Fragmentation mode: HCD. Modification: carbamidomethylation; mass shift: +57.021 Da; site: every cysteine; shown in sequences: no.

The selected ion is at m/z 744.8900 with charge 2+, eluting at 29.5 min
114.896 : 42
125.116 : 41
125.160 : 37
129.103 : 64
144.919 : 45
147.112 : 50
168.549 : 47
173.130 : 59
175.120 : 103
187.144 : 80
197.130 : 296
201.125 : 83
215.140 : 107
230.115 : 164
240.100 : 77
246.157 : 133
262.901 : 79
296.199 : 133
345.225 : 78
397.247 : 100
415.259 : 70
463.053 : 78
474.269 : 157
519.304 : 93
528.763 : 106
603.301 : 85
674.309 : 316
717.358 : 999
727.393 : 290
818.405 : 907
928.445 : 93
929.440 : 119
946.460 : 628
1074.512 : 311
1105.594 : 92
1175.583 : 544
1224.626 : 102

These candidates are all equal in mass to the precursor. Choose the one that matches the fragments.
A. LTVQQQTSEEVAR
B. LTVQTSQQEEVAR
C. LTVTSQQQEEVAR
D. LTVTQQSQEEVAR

Selected: D, LTVTQQSQEEVAR. Counting the matched b and y ions gives 7 for A, 8 for B, 9 for C and 11 for D.

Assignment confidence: 99%
Annotation: {"int(TV-CO)": 173.130, "y1": 175.120, "a2": 187.144, "b2-H2O": 197.130, "int(TV)": 201.125, "b2": 215.140, "int(TQ)": 230.115, "y2": 246.157, "b3-H2O": 296.199, "y3": 345.225, "b4-H2O": 397.247, "b4": 415.259, "y4": 474.269, "y9-H2O^2+": 528.763, "y5": 603.301, "y7": 818.405, "y8-H2O": 928.445, "y8-NH3": 929.440, "y8": 946.460, "y9": 1074.512, "y10": 1175.583}